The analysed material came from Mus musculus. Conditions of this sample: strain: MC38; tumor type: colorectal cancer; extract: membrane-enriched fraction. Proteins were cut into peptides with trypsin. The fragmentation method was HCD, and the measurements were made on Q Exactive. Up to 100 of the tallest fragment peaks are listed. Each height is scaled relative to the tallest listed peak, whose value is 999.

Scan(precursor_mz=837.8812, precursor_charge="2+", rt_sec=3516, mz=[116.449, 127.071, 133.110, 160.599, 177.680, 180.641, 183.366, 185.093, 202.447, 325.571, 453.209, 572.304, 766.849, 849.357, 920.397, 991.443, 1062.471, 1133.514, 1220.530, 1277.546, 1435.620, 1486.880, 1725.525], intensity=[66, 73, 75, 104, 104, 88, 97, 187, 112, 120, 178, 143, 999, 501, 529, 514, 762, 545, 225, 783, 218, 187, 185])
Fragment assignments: 849.357 (y7), 920.397 (y8 +A), 991.443 (y9 +A), 1062.471 (y10 +A), 1133.514 (y11 +A), 1220.530 (y12 +S), 1277.546 (y13 +G), 1435.620 (y15 +SA), 766.849 (y16++ +P), 185.093 (int. PS)
Likeliest peptide: AAPSAGSAAAAAEEEESR
Confidence in the match: high, 99%
Elemental formula: C66H107N21O30
Explained intensity: 77%
Bond coverage: 9 of 17
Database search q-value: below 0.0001
Protein's organism: Mus musculus